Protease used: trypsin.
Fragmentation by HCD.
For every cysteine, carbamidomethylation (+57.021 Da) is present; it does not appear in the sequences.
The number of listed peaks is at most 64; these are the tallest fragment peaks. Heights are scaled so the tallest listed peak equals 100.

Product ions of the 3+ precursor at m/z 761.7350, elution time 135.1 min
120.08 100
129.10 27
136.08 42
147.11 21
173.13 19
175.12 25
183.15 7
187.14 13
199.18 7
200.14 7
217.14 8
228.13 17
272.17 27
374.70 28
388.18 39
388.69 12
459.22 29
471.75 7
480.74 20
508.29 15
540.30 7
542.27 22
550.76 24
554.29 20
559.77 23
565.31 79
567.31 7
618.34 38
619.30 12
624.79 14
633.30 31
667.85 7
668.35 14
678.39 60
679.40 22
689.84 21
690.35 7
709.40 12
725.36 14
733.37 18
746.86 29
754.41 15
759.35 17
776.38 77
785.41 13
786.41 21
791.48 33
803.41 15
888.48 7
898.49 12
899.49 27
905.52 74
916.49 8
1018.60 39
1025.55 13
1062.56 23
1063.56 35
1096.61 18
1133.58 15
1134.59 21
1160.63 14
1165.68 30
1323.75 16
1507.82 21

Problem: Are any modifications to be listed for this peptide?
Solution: Yes, the following: carbamylation on the N-terminus.

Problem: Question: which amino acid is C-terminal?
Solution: Arginine [R].

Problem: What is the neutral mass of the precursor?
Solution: The value is 2282.183 Da, the product of (m/z − 1.00728) and 3.

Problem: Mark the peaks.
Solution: 175.12 is y1+ +R | 508.29 is y4+ +FVS | 565.31 is y5+ +G | 678.39 is y6+ +I | 791.48 is y7+ +L | 905.52 is y8+ +N | 1018.60 is y9+ +L | 1165.68 is y10+ +F | 1323.75 is y12+ +SA | 1507.82 is y14+ +PS | 754.41 is y14++ | 542.27 is b4+ | 776.38 is b6+ +PH | 388.69 is b6++ | 480.74 is b8++ +PS | 559.77 is b10++ +SA | 633.30 is b11++ +F | 689.84 is b12++ +L | 746.86 is b13++ +N | 803.41 is b14++ +L | 759.35 is b6-NH3+ | 550.76 is b10-H2O++ | 624.79 is b11-NH3++ | 200.14 is int(LN-CO) | 228.13 is int(LN) | 120.08 is imm(F)

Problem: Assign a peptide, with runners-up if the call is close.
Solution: [+43.0058]-DLRNPHPSSAFLNLIGFVSR (high)

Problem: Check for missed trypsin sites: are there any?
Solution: 1 (after R3).